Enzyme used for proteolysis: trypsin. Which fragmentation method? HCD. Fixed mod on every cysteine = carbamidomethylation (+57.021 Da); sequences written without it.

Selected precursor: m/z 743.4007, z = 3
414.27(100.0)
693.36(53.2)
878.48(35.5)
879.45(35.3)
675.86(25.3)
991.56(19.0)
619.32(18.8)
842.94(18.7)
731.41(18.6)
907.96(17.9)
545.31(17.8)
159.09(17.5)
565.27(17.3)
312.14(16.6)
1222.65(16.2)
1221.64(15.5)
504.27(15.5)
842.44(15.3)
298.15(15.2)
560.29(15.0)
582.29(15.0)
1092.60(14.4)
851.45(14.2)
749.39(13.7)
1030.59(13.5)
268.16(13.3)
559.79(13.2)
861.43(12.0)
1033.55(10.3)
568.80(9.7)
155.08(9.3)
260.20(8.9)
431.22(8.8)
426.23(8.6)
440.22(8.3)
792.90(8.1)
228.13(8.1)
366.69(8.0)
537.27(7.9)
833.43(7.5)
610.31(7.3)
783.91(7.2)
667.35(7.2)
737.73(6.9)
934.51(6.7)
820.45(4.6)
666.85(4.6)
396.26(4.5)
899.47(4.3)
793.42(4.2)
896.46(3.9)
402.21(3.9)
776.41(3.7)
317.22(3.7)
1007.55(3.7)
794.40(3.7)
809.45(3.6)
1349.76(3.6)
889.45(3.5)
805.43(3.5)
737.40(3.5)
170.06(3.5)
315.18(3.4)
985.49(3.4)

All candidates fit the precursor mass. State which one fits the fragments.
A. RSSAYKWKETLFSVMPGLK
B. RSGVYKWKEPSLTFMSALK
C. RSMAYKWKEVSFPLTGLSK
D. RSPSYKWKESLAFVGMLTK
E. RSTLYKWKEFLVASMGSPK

The answer is A.

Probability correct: 0.99
Peak identities: 155.08 PG internal; 159.09 imm W; 260.20 y2; 268.16 PGL internal; 315.18 KW internal; 317.22 y3; 396.26 y4-18; 402.21 b4; 414.27 y4; 431.22 b7-18^2; 440.22 b7^2; 504.27 b8^2; 537.27 a5; 545.31 y5; 559.79 b9-18^2; 560.29 b9-17^2; 565.27 b5; 568.80 b9^2; 610.31 b10-18^2; 619.32 b10^2; 666.85 b11-18^2; 667.35 b11-17^2; 675.86 b11^2; 693.36 b6; 731.41 y7; 737.40 precursor-18^3; 737.73 precursor-17^3; 749.39 b12^2; 783.91 b13-18^2; 792.90 b13^2; 833.43 b14-18^2; 842.44 b14^2; 842.94 b14^2+i; 851.45 a7; 861.43 b7-18; 878.48 y8; 879.45 b7; 899.47 b15-17^2; 907.96 b15^2; 991.56 y9; 1007.55 b8; 1092.60 y10; 1221.64 y11; 1222.65 y11+i; 1349.76 y12